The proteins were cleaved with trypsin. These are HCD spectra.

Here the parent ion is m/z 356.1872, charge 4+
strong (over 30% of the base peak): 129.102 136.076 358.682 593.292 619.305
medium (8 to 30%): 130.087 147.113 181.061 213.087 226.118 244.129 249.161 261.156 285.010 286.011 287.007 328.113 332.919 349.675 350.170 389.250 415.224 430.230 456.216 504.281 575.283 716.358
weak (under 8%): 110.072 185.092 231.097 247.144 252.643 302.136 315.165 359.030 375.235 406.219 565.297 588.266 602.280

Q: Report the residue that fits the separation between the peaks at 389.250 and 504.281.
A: A residue mass of 115.027, that of aspartate (D), matches the observed gap of 115.031.

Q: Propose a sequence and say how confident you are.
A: {"KTEAYLPDDKNK": 0.99}

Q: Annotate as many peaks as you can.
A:
147.113 y1+ +K
261.156 y2+ +N
389.250 y3+ +K
504.281 y4+ +D
252.643 y4++
619.305 y5+ +D
716.358 y6+ +P
358.682 y6++
415.224 y7++ +L
430.230 b4+
593.292 b5+ +Y
129.102 y1-H2O+
130.087 y1-NH3+
244.129 y2-NH3+
602.280 y5-NH3+
349.675 y6-H2O++
350.170 y6-NH3++
406.219 y7-H2O++
575.283 b5-H2O+
565.297 a5+
185.092 int(PD-CO)
213.087 int(PD)
231.097 int(TE)
302.136 int(TEA)
328.113 int(PDD)
136.076 imm(Y)

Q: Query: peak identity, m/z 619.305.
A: The ion y5+ gives the peak at m/z 619.305; it corresponds to the last 5 residues (DDKNK), charge 1+.